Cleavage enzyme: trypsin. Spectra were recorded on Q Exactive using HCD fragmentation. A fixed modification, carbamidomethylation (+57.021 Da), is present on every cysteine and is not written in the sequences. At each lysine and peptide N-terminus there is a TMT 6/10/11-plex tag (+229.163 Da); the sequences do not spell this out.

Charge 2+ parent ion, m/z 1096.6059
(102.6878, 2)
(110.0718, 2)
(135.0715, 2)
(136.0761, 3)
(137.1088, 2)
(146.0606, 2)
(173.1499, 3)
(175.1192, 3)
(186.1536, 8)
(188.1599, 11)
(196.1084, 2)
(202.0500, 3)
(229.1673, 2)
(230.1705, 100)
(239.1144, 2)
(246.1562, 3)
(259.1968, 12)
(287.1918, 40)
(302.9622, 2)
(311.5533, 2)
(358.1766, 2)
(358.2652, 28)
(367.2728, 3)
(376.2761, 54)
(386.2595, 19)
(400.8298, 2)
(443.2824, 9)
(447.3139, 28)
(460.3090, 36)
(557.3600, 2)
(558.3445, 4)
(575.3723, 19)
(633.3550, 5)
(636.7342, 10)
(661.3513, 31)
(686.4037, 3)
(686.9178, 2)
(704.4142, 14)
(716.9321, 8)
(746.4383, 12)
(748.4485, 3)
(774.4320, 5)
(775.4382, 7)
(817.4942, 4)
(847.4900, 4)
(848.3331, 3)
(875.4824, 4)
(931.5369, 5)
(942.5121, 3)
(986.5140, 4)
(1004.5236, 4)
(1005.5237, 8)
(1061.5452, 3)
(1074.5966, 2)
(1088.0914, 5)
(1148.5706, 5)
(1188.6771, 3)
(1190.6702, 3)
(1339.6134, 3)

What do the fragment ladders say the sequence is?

The 2+ precursor at m/z 1096.6059 corresponds to a neutral mass of 2191.197 Da.

With water plus a proton (19.018) as the starting point, the y ladder from the C-terminus reads:
y1 376.2761: +357.2583 = K(+229.16)
y2 447.3139: +71.0378 = A
y3 575.3723: +128.0584 = Q
y4 704.4142: +129.0419 = E
y5 817.4942: +113.0800 = L/I
y6 931.5369: +114.0427 = N
y 1188.6771: +257.1402 = possibly R + T
Intact peptide (MH+) less the final y ion: 1003.53 = an unresolved gap

We read the b series from the N-terminus, starting from a proton (1.007):
b1 287.1918: +286.1845 = G with the terminal +229.16
b2 386.2595: +99.0677 = V
b3 443.2824: +57.0229 = G
b 661.3513: +218.0689 = possibly A + M(+15.99), or M + S
b 774.4320: +113.0807 = L/I
b 875.4824: +101.0504 = T
b 1004.5236: +129.0412 = E
b 1061.5452: +57.0216 = G
b 1148.5706: +87.0254 = S

Given the precursor mass, the b ion at 1148.5706 and the y ion at 931.5369 break bonds that are 113.10 apart: L/I

Partial sequence: GVG<218.0689>LTEGSLNLEQAK. L stands for leucine or isoleucine, which have the same mass.

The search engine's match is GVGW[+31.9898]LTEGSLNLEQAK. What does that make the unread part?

The gap of 218.0689 is W[+31.9898], calculated 218.069.
Whole peptide: calculated 2191.189 Da, measured 2191.197.

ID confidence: probable
Fragment annotation:
y1 376.2761
y2 447.3139
y3 575.3723
y4 704.4142
y5 817.4942
y6 931.5369
y9 1188.6771
b1 287.1918
b2 386.2595
b3 443.2824
b4 661.3513
b5 774.4320
b6 875.4824
b7 1004.5236
b8 1061.5452
b9 1148.5706
y3-H2O 557.3600
y3-NH3 558.3445
y4-H2O 686.4037
b7-H2O 986.5140
a1 259.1968
a2 358.2652
a4 633.3550
a5 746.4383
a6 847.4900
precursor-NH3++ 1088.0914
tag ion 230.1705